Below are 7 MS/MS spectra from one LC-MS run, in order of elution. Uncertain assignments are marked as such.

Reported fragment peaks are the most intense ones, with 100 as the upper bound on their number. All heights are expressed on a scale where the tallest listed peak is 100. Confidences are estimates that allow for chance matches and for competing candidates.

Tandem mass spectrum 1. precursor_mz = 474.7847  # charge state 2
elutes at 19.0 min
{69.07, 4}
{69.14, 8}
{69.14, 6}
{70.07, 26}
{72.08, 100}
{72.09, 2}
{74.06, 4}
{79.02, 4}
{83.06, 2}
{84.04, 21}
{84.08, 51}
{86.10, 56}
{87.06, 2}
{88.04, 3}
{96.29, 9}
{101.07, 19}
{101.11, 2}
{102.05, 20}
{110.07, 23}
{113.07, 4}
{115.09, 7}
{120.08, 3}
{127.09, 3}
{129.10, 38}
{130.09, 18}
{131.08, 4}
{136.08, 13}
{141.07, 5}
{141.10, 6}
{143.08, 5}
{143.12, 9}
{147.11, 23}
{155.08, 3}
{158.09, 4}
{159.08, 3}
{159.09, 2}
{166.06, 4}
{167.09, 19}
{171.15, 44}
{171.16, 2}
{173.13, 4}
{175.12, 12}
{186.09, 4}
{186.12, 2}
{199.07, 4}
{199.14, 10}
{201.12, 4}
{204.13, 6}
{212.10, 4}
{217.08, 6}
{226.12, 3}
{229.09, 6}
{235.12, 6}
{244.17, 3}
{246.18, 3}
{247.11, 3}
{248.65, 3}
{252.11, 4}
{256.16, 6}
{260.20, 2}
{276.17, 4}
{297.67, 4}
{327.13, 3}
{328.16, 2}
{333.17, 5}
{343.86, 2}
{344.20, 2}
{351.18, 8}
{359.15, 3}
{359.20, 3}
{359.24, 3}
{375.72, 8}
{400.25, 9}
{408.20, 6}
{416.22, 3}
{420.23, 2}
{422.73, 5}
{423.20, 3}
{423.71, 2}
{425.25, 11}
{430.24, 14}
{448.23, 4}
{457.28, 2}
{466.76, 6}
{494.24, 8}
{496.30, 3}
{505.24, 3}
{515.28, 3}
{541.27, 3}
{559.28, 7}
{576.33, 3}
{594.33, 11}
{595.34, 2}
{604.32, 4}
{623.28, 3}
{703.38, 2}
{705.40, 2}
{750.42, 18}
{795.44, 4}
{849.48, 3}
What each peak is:
147.11 → y1 +K
246.18 → y2 +V
400.25 → y4 +GP
594.33 → y5 +H[Carbamidomethyl]
297.67 → y5^2
750.42 → y7 +GV
375.72 → y7^2
849.48 → y8 +V
425.25 → y8^2
199.14 → b2 +VV
256.16 → b3 +G
703.38 → b7
129.10 → y1-18
130.09 → y1-17
171.15 → a2
351.18 → int. GVH[Carbamidomethyl]
408.20 → int. GVH[Carbamidomethyl]G
448.23 → int. VH[Carbamidomethyl]GP
70.07 → imm(P)
72.08 → imm(V)
84.08 → imm(K-17)
101.11 → imm(K)
110.07 → imm(H)
Sequences that fit: {"VVGVH[Carbamidomethyl]GPVK": "leaning"}

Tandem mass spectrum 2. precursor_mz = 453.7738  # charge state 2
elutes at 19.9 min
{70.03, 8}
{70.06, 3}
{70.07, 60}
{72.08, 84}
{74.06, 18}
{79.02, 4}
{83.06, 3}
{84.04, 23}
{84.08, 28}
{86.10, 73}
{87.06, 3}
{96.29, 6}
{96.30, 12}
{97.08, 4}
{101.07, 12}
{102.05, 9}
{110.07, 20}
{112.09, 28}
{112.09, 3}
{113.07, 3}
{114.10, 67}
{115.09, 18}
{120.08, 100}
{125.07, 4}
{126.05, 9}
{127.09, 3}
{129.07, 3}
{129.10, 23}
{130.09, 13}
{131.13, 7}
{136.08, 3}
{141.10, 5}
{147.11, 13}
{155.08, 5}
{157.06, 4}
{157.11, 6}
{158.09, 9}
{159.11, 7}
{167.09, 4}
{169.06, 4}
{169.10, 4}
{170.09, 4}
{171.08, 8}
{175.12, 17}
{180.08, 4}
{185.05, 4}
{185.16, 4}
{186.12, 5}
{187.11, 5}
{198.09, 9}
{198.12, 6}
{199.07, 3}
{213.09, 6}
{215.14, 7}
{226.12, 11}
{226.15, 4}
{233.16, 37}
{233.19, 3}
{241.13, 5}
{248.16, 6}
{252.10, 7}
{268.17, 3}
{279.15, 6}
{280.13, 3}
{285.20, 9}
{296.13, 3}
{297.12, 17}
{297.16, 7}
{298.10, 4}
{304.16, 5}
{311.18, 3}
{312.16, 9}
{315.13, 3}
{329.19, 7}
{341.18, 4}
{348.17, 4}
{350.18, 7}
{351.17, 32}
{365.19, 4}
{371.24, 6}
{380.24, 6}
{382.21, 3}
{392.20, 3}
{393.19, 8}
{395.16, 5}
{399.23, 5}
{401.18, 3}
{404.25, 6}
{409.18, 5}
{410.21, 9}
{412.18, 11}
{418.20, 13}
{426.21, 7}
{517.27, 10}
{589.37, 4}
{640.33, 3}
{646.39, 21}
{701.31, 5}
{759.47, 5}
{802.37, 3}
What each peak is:
147.11 → y1 +K
248.16 → y2 +T
404.25 → y4 +GV
589.37 → y5 +K[Carbamidomethyl]
646.39 → y6 +G
759.47 → y7 +L
380.24 → y7^2
129.10 → y1-18
130.09 → y1-17
233.16 → a2
399.23 → int. GK[Carbamidomethyl]GV
72.08 → imm(V)
74.06 → imm(T)
84.08 → imm(K-17)
86.10 → imm(L/I)
120.08 → imm(F)
Sequences that fit: {"FLGK[Carbamidomethyl]GVTK": "leaning"}

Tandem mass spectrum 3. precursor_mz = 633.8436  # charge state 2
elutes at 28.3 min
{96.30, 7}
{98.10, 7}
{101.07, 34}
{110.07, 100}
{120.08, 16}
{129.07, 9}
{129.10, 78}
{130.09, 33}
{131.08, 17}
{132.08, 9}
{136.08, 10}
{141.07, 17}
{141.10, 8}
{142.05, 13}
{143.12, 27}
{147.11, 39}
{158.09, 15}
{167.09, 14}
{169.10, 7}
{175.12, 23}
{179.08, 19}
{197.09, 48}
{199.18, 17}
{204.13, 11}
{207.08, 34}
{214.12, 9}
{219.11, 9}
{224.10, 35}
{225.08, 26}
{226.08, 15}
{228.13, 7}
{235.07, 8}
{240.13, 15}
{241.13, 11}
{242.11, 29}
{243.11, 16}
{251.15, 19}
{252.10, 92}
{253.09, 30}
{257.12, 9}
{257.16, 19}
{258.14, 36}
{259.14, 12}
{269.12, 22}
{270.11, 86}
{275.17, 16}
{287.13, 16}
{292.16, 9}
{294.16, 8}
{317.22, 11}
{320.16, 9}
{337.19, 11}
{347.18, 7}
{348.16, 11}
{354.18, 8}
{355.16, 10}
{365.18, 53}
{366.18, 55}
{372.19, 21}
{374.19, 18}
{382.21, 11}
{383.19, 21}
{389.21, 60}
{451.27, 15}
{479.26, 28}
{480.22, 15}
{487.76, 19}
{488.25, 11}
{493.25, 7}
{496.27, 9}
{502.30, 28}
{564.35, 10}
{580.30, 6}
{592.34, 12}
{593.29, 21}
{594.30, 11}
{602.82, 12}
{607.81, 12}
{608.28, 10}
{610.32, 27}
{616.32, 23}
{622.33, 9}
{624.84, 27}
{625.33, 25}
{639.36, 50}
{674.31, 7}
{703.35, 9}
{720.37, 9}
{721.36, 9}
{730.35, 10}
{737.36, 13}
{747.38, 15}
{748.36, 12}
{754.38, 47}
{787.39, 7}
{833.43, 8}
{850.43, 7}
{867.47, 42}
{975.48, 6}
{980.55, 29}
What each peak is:
147.11 → y1 +K
275.17 → y2 +Q
389.21 → y3 +N
502.30 → y4 +L
639.36 → y5 +H
754.38 → y6 +D
867.47 → y7 +I
980.55 → y8 +L
287.13 → b2 +[Carbamidomethyl]-QT
129.10 → y1-18
130.09 → y1-17
257.16 → y2-18
258.14 → y2-17
372.19 → y3-17
622.33 → y5-17
737.36 → y6-17
269.12 → b2-18
270.11 → b2-17
382.21 → b3-18
496.27 → b4-17
610.32 → b5-18
747.38 → b6-18
748.36 → b6-17
374.19 → b6-18^2
975.48 → b8-17
487.76 → b8-18^2
488.25 → b8-17^2
158.09 → a1
259.14 → a2
624.84 → precursor-18^2
625.33 → precursor-17^2
228.13 → int. LN
243.11 → int. NQ
251.15 → int. HL
253.09 → int. DH
366.18 → int. IDH
479.26 → int. LIDH
480.22 → int. DHLN
493.25 → int. HLNQ
101.07 → imm(Q)
110.07 → imm(H)
Sequences that fit: {"[Carbamidomethyl]-QTLIDHLNQK": "doubtful"}

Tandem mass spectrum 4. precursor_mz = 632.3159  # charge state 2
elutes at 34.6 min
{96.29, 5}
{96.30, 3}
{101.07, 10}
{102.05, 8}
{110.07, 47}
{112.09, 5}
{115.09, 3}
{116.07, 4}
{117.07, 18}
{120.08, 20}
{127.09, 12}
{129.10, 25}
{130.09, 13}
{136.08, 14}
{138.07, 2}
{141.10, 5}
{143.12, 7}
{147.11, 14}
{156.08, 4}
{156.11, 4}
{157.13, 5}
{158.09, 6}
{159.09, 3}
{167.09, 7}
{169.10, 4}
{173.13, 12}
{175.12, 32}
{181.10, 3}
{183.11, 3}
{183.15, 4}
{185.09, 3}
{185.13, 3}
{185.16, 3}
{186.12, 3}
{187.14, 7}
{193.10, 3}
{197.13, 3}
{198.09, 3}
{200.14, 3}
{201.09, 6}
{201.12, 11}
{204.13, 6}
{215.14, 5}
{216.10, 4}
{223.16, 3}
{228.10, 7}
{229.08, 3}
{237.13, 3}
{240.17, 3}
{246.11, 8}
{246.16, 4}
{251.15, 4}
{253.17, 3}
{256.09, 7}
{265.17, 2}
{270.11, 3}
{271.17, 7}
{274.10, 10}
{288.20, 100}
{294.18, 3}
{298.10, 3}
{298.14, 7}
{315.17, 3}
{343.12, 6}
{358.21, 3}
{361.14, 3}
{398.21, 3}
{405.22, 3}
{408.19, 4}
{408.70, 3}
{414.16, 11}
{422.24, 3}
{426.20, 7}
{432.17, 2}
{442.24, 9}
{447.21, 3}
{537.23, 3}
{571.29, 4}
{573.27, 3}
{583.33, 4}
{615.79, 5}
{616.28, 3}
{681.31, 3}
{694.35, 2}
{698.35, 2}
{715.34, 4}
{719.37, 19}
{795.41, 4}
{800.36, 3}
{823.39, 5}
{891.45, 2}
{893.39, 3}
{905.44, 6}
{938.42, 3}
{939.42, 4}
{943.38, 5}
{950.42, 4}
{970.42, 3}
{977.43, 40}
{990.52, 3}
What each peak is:
147.11 → y1 +K
294.18 → y2 +F
422.24 → y3 +Q
719.37 → y6 +PAE
990.52 → y9 +SAI
274.10 → b2 +[Carbamidomethyl]-SE
361.14 → b3 +S
432.17 → b4 +A
129.10 → y1-18
130.09 → y1-17
405.22 → y3-17
256.09 → b2-18
343.12 → b3-18
414.16 → b4-18
117.07 → a1
246.11 → a2
101.07 → imm(Q)
102.05 → imm(E)
120.08 → imm(F)
Sequences that fit: {"[Carbamidomethyl]-SESAIPAEQFK": "leaning"}

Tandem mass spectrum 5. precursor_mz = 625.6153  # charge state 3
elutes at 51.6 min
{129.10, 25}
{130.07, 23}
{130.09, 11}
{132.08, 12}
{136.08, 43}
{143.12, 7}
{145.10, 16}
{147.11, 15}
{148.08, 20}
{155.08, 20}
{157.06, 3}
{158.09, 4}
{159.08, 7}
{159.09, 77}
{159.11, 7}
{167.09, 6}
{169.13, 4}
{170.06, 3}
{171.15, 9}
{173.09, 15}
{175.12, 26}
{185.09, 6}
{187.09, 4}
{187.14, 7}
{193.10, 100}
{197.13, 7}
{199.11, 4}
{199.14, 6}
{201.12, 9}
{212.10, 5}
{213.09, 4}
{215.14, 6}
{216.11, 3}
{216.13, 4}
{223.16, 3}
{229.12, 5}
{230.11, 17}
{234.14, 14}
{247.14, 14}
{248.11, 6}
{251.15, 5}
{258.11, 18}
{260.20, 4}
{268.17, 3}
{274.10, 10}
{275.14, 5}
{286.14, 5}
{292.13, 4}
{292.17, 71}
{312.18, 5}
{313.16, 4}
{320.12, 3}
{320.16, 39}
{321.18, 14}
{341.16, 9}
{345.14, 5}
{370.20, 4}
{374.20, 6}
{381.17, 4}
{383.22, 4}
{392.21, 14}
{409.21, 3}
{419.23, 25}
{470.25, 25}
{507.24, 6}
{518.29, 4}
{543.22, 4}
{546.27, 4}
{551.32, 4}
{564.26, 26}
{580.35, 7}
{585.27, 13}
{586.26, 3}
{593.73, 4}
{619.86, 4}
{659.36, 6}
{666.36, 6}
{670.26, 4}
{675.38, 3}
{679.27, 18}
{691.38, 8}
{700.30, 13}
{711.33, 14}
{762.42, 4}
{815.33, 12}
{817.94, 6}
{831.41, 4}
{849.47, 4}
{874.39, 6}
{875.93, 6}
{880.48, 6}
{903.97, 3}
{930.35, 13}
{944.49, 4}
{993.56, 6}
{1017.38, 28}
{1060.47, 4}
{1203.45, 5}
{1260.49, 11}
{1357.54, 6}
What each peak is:
175.12 → y1 +R
312.18 → y2 +H
383.22 → y3 +A
470.25 → y4 +S
585.27 → y5 +D
700.30 → y6 +D
815.33 → y7 +D
930.35 → y8 +D
1017.38 → y9 +S
1203.45 → y10 +W
1260.49 → y11 +G
1357.54 → y12 +P
679.27 → y12^2
320.16 → b2 +[Carbamidomethyl]-YV
419.23 → b3 +V
518.29 → b4 +V
158.09 → y1-17
593.73 → y10-17^2
670.26 → y12-18^2
193.10 → a1
292.17 → a2
155.08 → int. PG
159.08 → int. SA
169.13 → int. VP-28
171.15 → int. VV-28
197.13 → int. VP
199.14 → int. VV
274.10 → int. DSA
341.16 → int. PGW
543.22 → int. PGWSD
136.08 → imm(Y)
159.09 → imm(W)
Sequences that fit: {"[Carbamidomethyl]-YVVVPGWSDDDDSAHR": "leaning"}

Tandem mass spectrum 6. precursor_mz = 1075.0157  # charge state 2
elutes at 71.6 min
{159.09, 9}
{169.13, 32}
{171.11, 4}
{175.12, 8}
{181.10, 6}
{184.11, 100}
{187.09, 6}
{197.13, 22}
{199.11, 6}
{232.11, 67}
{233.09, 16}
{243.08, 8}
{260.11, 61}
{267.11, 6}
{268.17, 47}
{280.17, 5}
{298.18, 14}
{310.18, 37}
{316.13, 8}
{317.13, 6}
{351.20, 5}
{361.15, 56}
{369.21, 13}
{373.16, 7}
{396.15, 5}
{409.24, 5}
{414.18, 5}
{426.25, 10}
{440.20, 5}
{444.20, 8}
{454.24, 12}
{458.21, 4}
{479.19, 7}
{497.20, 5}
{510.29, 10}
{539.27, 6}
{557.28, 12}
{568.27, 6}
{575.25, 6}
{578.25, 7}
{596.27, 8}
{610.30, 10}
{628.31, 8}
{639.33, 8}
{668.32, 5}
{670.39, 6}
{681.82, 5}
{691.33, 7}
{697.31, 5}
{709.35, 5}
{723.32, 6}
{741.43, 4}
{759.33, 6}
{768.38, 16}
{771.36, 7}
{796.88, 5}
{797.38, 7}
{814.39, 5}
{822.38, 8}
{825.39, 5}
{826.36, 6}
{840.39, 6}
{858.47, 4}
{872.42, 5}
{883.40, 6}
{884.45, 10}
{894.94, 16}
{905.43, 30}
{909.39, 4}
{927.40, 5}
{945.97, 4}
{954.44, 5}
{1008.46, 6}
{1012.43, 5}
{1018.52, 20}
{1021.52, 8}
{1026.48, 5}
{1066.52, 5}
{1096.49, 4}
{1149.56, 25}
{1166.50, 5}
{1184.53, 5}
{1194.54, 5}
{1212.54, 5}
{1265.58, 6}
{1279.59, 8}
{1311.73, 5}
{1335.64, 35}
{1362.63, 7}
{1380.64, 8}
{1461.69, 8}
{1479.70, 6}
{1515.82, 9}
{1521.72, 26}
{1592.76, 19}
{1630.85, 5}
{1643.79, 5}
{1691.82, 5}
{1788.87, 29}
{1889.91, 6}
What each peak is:
310.18 → y2 +YK
409.24 → y3 +V
510.29 → y4 +T
639.33 → y5 +E
768.38 → y6 +E
905.43 → y7 +H
1018.52 → y8 +L
1149.56 → y9 +M
1335.64 → y10 +W
668.32 → y10^2
1521.72 → y11 +W
1592.76 → y12 +A
796.88 → y12^2
1691.82 → y13 +V
1788.87 → y14 +P
894.94 → y14^2
1889.91 → y15 +T
260.11 → b2 +[Carbamidomethyl]-AM
361.15 → b3 +T
458.21 → b4 +P
557.28 → b5 +V
628.31 → b6 +A
814.39 → b7 +W
691.33 → b11^2
440.20 → b4-18
539.27 → b5-18
610.30 → b6-18
232.11 → a2
169.13 → int. PV-28
171.11 → int. VA
181.10 → int. TP-18
197.13 → int. PV
199.11 → int. TP
233.09 → int. MT
267.11 → int. HE
268.17 → int. PVA
280.17 → int. TPV-18
298.18 → int. TPV
369.21 → int. TPVA
373.16 → int. WW
396.15 → int. HEE
444.20 → int. AWW
454.24 → int. PVAW
497.20 → int. HEET
568.27 → int. WMLH
575.25 → int. AWWM
771.36 → int. PVAWWM
159.09 → imm(W)
797.38 → y12^2 isotope
Sequences that fit: {"[Carbamidomethyl]-AMTPVAWWMLHEETVYK": "tentative", "AM[Carbamidomethyl]TPVAWWMLHEETVYK": "doubtful"}

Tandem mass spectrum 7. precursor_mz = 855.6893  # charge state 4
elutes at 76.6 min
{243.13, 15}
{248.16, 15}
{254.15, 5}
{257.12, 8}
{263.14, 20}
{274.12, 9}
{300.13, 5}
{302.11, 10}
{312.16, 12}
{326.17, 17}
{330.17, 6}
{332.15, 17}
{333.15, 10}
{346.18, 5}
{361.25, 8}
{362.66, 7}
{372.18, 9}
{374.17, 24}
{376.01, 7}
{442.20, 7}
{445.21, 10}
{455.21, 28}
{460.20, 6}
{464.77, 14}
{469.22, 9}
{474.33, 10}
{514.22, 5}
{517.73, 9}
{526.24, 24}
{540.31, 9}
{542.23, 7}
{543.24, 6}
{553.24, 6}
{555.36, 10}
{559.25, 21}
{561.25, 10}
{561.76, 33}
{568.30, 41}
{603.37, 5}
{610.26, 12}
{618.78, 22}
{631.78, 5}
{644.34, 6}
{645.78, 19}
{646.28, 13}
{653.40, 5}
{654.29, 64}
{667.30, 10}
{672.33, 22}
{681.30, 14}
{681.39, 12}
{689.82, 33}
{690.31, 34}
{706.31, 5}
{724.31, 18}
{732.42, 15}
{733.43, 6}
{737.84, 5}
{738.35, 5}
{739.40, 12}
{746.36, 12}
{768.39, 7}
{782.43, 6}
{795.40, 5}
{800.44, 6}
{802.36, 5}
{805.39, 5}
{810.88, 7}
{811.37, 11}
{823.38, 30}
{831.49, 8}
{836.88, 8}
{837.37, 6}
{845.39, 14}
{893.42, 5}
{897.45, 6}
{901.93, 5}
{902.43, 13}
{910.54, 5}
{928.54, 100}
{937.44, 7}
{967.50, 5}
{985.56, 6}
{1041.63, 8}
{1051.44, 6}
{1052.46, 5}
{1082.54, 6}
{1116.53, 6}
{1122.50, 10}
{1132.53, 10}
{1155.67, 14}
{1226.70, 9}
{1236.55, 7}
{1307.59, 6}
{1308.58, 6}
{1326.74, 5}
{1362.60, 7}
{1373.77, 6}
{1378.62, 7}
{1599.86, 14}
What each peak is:
248.16 → y2 +TK
361.25 → y3 +I
474.33 → y4 +L
603.37 → y5 +E
732.42 → y6 +E
831.49 → y7 +V
928.54 → y8 +P
464.77 → y8^2
1041.63 → y9 +L
1155.67 → y10 +N
1226.70 → y11 +A
1373.77 → y12 +F
1599.86 → y14 +PE
800.44 → y14^2
332.15 → b2 +[Carbamidomethyl]-HH
460.20 → b3 +Q
561.25 → b4 +T
724.31 → b5 +Y
362.66 → b5^2
823.38 → b6 +V
937.44 → b7 +N
469.22 → b7^2
526.24 → b8^2 +N
1122.50 → b9 +A
561.76 → b9^2
1236.55 → b10 +N
618.78 → b10^2
1307.59 → b11 +A
654.29 → b11^2
1378.62 → b12 +A
689.82 → b12^2
746.36 → b13^2 +L
810.88 → b14^2 +E
442.20 → b3-18
543.24 → b4-18
706.31 → b5-18
517.73 → b8-17^2
553.24 → b9-17^2
610.26 → b10-17^2
645.78 → b11-17^2
681.30 → b12-17^2
737.84 → b13-17^2
802.36 → b14-17^2
845.39 → b15-18^2
901.93 → b16-18^2
902.43 → b16-17^2
243.13 → int. LE
257.12 → int. ANA
263.14 → int. YV
300.13 → int. NNA
312.16 → int. LES-18
326.17 → int. PVE
330.17 → int. LES
333.15 → int. FAN
372.18 → int. EEL
374.17 → int. PEF
445.21 → int. PEFA
455.21 → int. PVEE
559.25 → int. PEFAN
568.30 → int. PVEEL
672.33 → int. PEFANL
681.39 → int. PVEELI
690.31 → b12^2 isotope
738.35 → b13-17^2 isotope
811.37 → b14^2 isotope
Sequences that fit: {"[Carbamidomethyl]-HHQTYVNNANAALESLPEFANLPVEELITK": "leaning"}

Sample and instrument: Species: Escherichia coli. Proteolytic enzyme: trypsin. Instrument: Q Exactive (fragmentation by HCD).